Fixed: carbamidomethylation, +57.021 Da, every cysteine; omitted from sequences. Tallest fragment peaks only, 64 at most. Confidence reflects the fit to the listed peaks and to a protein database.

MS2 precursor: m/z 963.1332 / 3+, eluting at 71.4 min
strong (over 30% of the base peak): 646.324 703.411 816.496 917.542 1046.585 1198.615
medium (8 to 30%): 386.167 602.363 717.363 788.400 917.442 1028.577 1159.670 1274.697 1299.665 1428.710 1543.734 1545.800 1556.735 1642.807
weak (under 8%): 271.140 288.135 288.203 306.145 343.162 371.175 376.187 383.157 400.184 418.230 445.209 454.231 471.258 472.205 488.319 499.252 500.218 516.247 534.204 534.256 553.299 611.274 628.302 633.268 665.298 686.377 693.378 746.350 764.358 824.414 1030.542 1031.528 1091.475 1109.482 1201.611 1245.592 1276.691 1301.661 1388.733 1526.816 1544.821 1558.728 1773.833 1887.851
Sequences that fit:
1. VTAGAGNGIIENSFPSQLEELMEHTDK (60%)
Neutral mass: 2886.378 Da
Fragment assignments:
y13	1556.735
b15	1428.710
y16-NH3	1887.851
y15-NH3	1773.833
b8	628.302
y5-H2O^2+	306.145
b8-NH3	611.274

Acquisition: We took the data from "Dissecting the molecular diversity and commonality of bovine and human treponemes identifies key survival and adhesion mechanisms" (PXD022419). Experimental condition: organism: Treponema phagedenis; material: cell pellet. The sample was digested using trypsin. Instrument = Q Exactive.